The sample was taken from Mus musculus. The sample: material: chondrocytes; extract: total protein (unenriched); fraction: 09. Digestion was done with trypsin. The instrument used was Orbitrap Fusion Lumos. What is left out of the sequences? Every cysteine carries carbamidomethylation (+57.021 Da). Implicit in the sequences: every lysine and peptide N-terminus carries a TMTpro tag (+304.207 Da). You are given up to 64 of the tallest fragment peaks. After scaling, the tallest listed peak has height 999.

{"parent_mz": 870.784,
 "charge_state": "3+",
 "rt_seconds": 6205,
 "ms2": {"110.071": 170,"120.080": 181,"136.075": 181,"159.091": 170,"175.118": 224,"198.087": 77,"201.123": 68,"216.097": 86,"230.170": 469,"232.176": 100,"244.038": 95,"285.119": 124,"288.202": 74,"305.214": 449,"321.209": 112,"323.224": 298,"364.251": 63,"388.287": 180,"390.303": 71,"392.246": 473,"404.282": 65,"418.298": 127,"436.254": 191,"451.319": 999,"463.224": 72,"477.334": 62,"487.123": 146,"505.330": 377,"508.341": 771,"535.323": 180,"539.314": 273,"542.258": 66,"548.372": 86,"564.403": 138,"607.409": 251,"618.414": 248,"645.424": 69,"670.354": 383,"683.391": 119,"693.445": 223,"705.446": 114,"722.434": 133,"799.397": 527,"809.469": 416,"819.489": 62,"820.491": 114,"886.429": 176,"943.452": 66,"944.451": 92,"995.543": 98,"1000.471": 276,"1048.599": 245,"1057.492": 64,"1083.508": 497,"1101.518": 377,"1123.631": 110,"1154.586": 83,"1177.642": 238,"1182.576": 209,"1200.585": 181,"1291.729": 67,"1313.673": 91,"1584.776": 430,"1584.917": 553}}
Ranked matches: {"SFMESGGTVLSTNWSDVGK": "near certain, 99%"}
Calculated monoisotopic mass: 2609.3292 Da; Cleavages seen: 16 of 18; Protein match: Protein SGT1 homolog (Sugt1, Q9CX34); Protein's organism: Mus musculus; Precursor neutral mass: 2609.330 Da; Order not fixed by the main ion series: S11-N13
Ion assignments: 120.080 = imm. F | 159.091 = imm. W | 198.087 = int TN-18 | 201.123 = int TV | 216.097 = int TN | 305.214 = cleaved tag | 364.251 = a(1) | 392.246 = b(1) | 451.319 = y(1) | 508.341 = y(2) | 539.314 = b(2) | 607.409 = y(3) | 670.354 = b(3) | 722.434 = y(4) | 799.397 = b(4) | 809.469 = y(5) | 886.429 = b(5) | 943.452 = b(6) | 995.543 = y(6) | 1000.471 = b(7) | 1083.508 = b(8)-18 | 1101.518 = b(8) | 1182.576 = b(9)-18 | 1200.585 = b(9) | 1313.673 = b(10)